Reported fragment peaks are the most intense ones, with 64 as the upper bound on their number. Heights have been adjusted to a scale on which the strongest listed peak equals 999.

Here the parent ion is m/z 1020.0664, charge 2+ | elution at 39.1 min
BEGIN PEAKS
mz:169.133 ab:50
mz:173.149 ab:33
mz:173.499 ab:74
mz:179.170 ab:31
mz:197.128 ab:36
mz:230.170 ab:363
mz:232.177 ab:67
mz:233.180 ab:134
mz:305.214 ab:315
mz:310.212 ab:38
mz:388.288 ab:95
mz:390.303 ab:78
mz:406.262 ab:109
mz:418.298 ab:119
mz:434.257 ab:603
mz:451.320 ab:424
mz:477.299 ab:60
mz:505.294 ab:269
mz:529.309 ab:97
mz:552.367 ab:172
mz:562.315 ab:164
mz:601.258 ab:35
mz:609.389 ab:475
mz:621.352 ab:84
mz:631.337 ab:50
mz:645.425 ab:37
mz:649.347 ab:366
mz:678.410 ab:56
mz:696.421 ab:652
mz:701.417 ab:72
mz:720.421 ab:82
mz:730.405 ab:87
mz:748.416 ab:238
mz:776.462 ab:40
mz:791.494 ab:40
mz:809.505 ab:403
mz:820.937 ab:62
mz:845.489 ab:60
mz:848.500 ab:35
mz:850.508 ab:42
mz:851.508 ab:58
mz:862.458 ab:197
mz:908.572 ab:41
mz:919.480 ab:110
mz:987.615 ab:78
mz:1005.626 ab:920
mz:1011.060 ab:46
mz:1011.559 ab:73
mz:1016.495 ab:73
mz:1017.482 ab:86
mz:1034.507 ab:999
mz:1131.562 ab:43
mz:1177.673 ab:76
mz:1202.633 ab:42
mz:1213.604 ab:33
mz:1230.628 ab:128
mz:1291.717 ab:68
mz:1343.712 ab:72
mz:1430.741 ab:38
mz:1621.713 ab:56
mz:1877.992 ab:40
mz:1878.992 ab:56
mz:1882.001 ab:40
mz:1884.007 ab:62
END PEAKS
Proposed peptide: (+304.21)-EAGSVNGDPVLSGTK(+304.21)
Estimated probability: 0.99
Other possibilities: none close
Mods: a TMTpro tag on the N-terminus and a TMTpro tag on K15
Precursor error: -0.5 ppm
Share of listed intensity explained: 82%
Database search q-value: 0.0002
Order not fixed by the main ion series: none
Fragment matches:
ion	m/z
y(1)	451.320
y(2)	552.367
y(3)	609.389
y(4)	696.421
y(5)	809.505
y(6)	908.572
y(7)	1005.626
y(9)	1177.673
y(10)	1291.717
b(1)	434.257
b(2)	505.294
b(3)	562.315
b(4)	649.347
b(5)	748.416
b(6)	862.458
b(7)	919.480
b(8)	1034.507
b(9)	1131.562
b(10)	1230.628
b(11)	1343.712
b(12)	1430.741
y(4)-18	678.410
y(5)-18	791.494
y(7)-18	987.615
b(4)-18	631.337
b(5)-18	730.405
b(8)-18	1016.495
b(8)-17	1017.482
b(10)-17	1213.604
a(1)	406.262
a(2)	477.299
a(4)	621.352
a(5)	720.421
a(10)	1202.633
p-18^2	1011.060
p-17^2	1011.559
internal PV-28	169.133
internal PV	197.128
internal PVL	310.212
intact tag	305.214

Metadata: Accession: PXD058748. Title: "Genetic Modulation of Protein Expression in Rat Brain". The material is from Rattus norvegicus. Sample conditions: material: whole brain. Protease: trypsin. Acquired on Orbitrap Fusion with HCD.